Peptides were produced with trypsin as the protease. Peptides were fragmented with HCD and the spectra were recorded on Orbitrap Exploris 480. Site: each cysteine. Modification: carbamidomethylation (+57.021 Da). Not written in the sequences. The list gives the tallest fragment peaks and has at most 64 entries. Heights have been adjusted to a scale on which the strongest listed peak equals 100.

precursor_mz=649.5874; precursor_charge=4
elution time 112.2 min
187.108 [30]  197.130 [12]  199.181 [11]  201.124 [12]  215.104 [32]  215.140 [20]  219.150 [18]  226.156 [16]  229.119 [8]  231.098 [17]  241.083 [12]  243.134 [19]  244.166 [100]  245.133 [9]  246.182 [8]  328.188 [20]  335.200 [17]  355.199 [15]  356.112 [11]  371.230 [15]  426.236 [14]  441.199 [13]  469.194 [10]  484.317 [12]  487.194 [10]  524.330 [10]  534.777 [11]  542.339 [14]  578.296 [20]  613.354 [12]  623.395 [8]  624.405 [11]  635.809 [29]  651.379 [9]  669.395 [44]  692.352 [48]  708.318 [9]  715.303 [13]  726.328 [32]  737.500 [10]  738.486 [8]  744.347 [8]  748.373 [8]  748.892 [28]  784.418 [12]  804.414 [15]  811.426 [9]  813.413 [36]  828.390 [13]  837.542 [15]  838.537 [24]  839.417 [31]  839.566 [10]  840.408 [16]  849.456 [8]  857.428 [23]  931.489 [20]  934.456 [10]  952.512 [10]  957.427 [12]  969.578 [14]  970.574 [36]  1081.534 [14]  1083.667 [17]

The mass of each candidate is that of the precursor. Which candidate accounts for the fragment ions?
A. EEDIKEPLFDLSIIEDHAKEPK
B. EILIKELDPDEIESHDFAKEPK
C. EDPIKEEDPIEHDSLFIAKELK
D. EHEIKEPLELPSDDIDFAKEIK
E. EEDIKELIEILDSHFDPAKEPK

Result: E, EEDIKELIEILDSHFDPAKEPK. Matched fragment ions of the b and y series: 5 for A, 3 for B, 1 for C, 1 for D and 14 for E.

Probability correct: 99%
Annotation: y2 (244.166), y12 2+ (692.352), y6 (669.395), y14 2+ (813.413), b6-H2O (726.328), b7-H2O (839.417), y3 2+ (187.108), y11 2+ (635.809), y13 2+ (748.892), b7 (857.428), y10 2+ (578.296), internal EL-CO (215.140), y8 (931.489), internal EL (243.134), y6 2+ (335.200), a2 (231.098), y2-H2O (226.156), b7-NH3 (840.408), y3-H2O (355.199), internal IKE (371.230), y14-H2O 2+ (804.414), b9-H2O (1081.534), internal PAKE (426.236), b2-H2O (241.083), y7 (784.418), internal DI-CO (201.124), internal IKEL (484.317), b3-H2O (356.112), y9 2+ (534.777), internal DSHF (487.194), b8-H2O (952.512), b4-H2O (469.194), y6-H2O (651.379), b6 (744.347), internal DI (229.119)